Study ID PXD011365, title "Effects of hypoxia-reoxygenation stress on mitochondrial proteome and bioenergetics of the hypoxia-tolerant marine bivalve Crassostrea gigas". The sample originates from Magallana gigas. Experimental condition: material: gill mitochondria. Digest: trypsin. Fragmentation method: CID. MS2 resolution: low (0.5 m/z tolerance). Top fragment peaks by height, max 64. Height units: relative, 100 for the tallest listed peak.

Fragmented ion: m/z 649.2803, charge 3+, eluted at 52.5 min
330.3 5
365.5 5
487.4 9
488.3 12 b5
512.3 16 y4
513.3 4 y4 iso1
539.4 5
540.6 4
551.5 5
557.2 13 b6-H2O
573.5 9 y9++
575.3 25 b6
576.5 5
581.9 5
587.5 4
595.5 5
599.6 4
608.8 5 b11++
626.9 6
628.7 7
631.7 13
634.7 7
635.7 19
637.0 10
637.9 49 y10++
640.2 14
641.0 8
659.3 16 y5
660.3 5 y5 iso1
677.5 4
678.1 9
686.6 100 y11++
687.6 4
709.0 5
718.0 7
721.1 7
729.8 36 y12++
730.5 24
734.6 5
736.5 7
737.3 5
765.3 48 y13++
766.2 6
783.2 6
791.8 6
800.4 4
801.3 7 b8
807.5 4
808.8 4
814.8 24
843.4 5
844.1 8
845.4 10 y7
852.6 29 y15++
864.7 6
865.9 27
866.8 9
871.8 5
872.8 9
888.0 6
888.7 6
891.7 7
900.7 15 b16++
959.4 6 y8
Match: LESSASPEWNDAFM(ox)M(ox)AK
Confidence: very high, 99%
PTMs: oxidation on M14 and oxidation on M15
Formula: C83H124N20O30S2
Error: -2.2 ppm
Intensity explained: 53%
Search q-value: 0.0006
Observed mass: 1944.819 Da
Residues whose order the peaks leave open: L1-E2, M14-A16